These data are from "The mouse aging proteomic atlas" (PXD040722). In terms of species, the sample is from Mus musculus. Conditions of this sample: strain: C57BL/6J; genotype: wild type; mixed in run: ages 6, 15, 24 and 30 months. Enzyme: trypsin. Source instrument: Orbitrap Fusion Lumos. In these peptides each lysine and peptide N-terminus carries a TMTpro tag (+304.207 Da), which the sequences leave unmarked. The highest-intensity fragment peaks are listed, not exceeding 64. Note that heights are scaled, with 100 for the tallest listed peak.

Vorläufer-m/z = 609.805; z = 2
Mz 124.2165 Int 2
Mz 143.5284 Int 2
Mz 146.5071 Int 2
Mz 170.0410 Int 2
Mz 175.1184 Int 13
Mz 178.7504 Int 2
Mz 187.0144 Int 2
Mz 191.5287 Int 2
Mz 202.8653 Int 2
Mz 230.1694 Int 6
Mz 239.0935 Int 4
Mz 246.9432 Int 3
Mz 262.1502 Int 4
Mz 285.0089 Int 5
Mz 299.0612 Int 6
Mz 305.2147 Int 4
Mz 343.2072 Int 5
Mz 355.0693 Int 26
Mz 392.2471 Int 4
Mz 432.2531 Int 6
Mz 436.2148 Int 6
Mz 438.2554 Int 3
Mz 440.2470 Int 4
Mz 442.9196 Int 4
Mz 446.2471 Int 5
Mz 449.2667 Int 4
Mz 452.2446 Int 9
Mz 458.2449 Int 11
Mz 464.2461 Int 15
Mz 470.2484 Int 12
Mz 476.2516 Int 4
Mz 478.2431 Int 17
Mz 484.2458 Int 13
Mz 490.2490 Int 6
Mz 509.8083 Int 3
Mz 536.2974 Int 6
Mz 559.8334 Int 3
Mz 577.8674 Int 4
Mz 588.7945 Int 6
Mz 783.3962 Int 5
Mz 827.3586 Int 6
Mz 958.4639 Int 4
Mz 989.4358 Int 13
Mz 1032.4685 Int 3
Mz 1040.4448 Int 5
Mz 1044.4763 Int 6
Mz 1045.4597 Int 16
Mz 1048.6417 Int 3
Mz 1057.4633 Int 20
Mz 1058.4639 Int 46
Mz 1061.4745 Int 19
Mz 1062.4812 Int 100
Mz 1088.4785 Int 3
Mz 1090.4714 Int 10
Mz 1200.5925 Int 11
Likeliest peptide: SGSGW[+3.9949]SSSR
Estimated confidence: 0.40
Close rivals: none of these 0.60
Neutral mass: 1217.595 Da
Explained peaks:
y1	175.1184
y2	262.1502
y4	436.2148
y8	827.3586
b1	392.2471
b2	449.2667
b3	536.2974
b5	783.3962
b8	1044.4763
intact tag	305.2147